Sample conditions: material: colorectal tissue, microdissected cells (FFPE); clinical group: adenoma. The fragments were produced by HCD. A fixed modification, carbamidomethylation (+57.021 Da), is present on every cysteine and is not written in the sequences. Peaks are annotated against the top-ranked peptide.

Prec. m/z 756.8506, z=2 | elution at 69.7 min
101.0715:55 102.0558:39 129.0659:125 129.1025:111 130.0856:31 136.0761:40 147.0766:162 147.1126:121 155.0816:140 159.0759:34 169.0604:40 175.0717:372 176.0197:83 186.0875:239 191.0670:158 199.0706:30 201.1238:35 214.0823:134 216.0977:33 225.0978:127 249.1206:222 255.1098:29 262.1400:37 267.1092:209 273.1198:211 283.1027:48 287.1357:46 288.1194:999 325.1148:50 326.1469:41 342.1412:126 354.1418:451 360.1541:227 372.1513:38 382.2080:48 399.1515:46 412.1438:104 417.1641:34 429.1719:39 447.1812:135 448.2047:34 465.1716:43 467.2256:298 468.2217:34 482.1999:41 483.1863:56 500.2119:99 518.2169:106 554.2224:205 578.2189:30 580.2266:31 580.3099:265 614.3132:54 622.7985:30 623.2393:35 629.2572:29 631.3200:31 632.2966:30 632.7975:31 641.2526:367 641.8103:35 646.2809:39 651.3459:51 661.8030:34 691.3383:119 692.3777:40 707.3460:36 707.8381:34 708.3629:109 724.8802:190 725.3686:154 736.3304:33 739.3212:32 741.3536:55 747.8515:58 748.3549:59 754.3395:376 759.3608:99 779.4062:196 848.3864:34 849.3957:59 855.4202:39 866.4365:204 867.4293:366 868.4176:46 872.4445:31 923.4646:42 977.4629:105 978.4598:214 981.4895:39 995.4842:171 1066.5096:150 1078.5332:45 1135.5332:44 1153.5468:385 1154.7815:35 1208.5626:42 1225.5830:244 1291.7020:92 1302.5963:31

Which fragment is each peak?
y2 +GD 191.0670 | y3 +P 288.1194 | y4 +E 417.1641 | y5 +H 554.2224 | y6 +S 641.2526 | y7 +L 754.3395 | y8 +L 867.4293 | y9 +Q 995.4842 | y10 +A 1066.5096 | y11 +S 1153.5468 | b2 +SS 175.0717 | b4 +GQ 360.1541 | b5 +S 447.1812 | b6 +A 518.2169 | b7 +Q 646.2809 | b8 +L 759.3608 | b9 +L 872.4445 | b12 +SHE 1225.5830 | y4-H2O 399.1515 | y6-H2O 623.2393 | y7-H2O 736.3304 | y8-H2O 849.3957 | y9-H2O 977.4629 | y9-NH3 978.4598 | y11-H2O 1135.5332 | y12-H2O++ 632.2966 | y12-NH3++ 632.7975 | b3-H2O 214.0823 | b4-H2O 342.1412 | b5-H2O 429.1719 | b6-H2O 500.2119 | b7-NH3 629.2572 | b8-H2O 741.3536 | b9-NH3 855.4202 | b11-H2O 1078.5332 | b12-NH3 1208.5626 | a2 147.0766 | prec-H2O++ 747.8515 | internal-PG 155.0816 | internal-SA 159.0759 | internal-GQ 186.0875 | internal-LS 201.1238 | internal-QS 216.0977 | internal-SH 225.0978 | internal-SGQ-H2O 255.1098 | internal-HE 267.1092 | internal-SGQ 273.1198 | internal-QSA 287.1357 | internal-SHE 354.1418 | internal-LSHE 467.2256 | Imm-Q 101.0715 | Imm-E 102.0558 | prec-H2O++ M+1 748.3549

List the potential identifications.
SSGQSAQLLSHEPGD
Estimated confidence: 99%

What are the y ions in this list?
y2, y3, y4, y5, y6, y7, y8, y9, y10 and y11.

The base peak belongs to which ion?
m/z 288.1194 is y3: the last 3 residues (PGD), charge 1+.